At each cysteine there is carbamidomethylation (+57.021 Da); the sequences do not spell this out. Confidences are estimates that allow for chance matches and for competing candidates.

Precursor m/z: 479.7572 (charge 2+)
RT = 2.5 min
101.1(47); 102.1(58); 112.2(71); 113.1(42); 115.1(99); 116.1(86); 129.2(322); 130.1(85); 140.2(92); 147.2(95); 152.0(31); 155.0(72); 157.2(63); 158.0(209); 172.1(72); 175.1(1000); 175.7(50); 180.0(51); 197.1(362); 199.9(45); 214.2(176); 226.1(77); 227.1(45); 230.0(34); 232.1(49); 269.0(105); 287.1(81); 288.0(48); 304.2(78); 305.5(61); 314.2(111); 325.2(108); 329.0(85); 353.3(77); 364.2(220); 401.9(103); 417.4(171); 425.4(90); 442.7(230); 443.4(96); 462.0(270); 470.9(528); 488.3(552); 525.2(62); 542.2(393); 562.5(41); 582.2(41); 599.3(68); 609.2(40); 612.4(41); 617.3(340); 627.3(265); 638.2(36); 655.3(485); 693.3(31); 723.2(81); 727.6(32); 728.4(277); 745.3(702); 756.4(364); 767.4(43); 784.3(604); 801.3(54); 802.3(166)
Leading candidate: GRQEALER
Estimated confidence: 0.99
Formula: C38H67N15O14
Error: +0.7 ppm
Matched intensity: 64%
Cleavages seen: 6 of 7
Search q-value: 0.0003
Assignments:
101.1(47) "none"; 102.1(58) "none"; 112.2(71) "none"; 113.1(42) "none"; 115.1(99) "none"; 116.1(86) "none"; 129.2(322) "none"; 130.1(85) "none"; 140.2(92) "none"; 147.2(95) "none"; 152.0(31) "none"; 155.0(72) "none"; 157.2(63) "y1-H2O"; 158.0(209) "y1-NH3"; 172.1(72) "none"; 175.1(1000) "y1"; 175.7(50) "none"; 180.0(51) "none"; 197.1(362) "b2-NH3"; 199.9(45) "none"; 214.2(176) "b2"; 226.1(77) "none"; 227.1(45) "none"; 230.0(34) "none"; 232.1(49) "none"; 269.0(105) "none"; 287.1(81) "y2-NH3"; 288.0(48) "none"; 304.2(78) "y2"; 305.5(61) "none"; 314.2(111) "a3"; 325.2(108) "b3-NH3"; 329.0(85) "none"; 353.3(77) "none"; 364.2(220) "y6-H2O²⁺"; 401.9(103) "none"; 417.4(171) "none"; 425.4(90) "none"; 442.7(230) "none"; 443.4(96) "none"; 462.0(270) "none"; 470.9(528) "precursor-H2O²⁺"; 488.3(552) "y4"; 525.2(62) "b5-NH3"; 542.2(393) "b5"; 562.5(41) "none"; 582.2(41) "none"; 599.3(68) "y5-H2O"; 609.2(40) "none"; 612.4(41) "none"; 617.3(340) "y5"; 627.3(265) "a6"; 638.2(36) "b6-NH3"; 655.3(485) "b6"; 693.3(31) "none"; 723.2(81) "none"; 727.6(32) "none"; 728.4(277) "y6-NH3"; 745.3(702) "y6"; 756.4(364) "none"; 767.4(43) "none"; 784.3(604) "b7"; 801.3(54) "none"; 802.3(166) "none"

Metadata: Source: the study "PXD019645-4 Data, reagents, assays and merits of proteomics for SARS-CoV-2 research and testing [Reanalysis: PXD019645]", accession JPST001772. The peptides come from proteins digested with trypsin. Acquisition was done on Orbitrap Fusion Lumos. Fragments were measured at unit resolution, so match them within 0.5 m/z.